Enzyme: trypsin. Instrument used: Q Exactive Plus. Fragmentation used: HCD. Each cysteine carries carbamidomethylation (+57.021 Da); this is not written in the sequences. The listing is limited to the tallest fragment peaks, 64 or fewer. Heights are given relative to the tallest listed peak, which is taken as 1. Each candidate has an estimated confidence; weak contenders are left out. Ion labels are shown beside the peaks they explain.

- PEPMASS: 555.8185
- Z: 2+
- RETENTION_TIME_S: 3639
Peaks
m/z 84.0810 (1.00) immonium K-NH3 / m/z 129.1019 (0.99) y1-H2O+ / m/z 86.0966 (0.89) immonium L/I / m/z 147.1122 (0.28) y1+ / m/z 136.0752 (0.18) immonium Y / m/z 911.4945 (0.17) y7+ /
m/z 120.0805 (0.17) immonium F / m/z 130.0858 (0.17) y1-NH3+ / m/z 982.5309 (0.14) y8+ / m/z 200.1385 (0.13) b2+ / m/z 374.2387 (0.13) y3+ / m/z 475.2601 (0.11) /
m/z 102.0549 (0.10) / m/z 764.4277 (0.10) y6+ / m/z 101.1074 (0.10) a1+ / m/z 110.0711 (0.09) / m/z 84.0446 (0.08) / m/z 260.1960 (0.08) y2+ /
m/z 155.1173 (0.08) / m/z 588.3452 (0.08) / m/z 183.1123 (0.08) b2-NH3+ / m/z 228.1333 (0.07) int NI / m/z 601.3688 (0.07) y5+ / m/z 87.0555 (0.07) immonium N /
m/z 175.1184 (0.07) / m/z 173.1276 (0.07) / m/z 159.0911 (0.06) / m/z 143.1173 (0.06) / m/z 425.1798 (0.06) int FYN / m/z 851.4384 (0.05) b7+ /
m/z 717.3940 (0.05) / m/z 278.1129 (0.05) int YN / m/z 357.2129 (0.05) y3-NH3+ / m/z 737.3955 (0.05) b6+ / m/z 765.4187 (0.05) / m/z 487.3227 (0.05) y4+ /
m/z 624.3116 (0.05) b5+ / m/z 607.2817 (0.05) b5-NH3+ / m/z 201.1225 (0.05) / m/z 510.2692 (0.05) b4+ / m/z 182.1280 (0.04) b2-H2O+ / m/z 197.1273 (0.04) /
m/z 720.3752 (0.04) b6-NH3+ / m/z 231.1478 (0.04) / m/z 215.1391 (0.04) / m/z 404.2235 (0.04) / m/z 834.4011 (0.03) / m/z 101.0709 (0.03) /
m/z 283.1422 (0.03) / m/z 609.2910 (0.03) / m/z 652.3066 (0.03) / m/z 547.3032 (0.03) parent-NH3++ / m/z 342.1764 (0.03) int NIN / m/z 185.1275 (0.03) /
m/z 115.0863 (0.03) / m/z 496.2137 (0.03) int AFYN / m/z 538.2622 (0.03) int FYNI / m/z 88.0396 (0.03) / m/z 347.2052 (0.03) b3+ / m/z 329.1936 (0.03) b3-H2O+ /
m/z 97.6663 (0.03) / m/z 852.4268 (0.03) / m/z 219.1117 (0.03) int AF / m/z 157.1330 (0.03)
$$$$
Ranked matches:
#1 KAFYNINIK: 99%
Modifications: none | Formula: C53H83N13O13 | Calculated monoisotopic mass: 1109.6233 Da | Precursor mass error: -0.8 ppm | Intensity explained: 79% | Bond coverage: 8 of 8